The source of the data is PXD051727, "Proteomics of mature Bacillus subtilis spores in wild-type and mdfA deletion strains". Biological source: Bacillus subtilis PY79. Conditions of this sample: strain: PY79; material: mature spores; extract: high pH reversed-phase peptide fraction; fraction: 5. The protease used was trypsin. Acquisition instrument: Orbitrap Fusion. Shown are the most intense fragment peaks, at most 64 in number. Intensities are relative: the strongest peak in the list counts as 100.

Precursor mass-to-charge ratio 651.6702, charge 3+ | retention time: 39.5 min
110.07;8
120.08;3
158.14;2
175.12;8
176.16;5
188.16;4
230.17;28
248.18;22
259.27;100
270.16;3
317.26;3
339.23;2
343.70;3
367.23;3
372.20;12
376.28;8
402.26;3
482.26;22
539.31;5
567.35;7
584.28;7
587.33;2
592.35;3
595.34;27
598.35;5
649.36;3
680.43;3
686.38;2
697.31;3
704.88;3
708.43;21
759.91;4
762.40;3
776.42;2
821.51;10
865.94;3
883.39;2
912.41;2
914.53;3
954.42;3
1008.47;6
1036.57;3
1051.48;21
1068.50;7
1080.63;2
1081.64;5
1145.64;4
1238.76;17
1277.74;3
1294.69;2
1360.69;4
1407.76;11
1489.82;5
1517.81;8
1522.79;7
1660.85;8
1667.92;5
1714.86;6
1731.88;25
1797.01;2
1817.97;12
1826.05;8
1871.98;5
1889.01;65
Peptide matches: {"(+229.16)-HDLLLPAC(+57.02)RPDM(+15.99)NR": "99%"}
PTMs: a TMT 6/10/11-plex tag on the N-terminus, carbamidomethylation on C8 and oxidation on M12
Monoisotopic mass: 1951.9923 Da
Backbone bonds with an ion: 7 of 13
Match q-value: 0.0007
Protein: Uncharacterized protein YcgI (ycgI, O31473)
Taxon: Bacillus subtilis
Order taken from the database: P6-D11, M12-N13
Marked peaks:
230.17 → tag ion
595.34 → b3
482.26 → b2
708.43 → b4
372.20 → y3-64
1407.76 → y12-64
821.51 → b5
1517.81 → b11
110.07 → immonium H
175.12 → y1
567.35 → a3
1068.50 → y9-64
584.28 → y5-64
1522.79 → y13-64
1489.82 → a11
367.23 → b1
680.43 → a4
402.26 → b5-18(2+)
339.23 → a1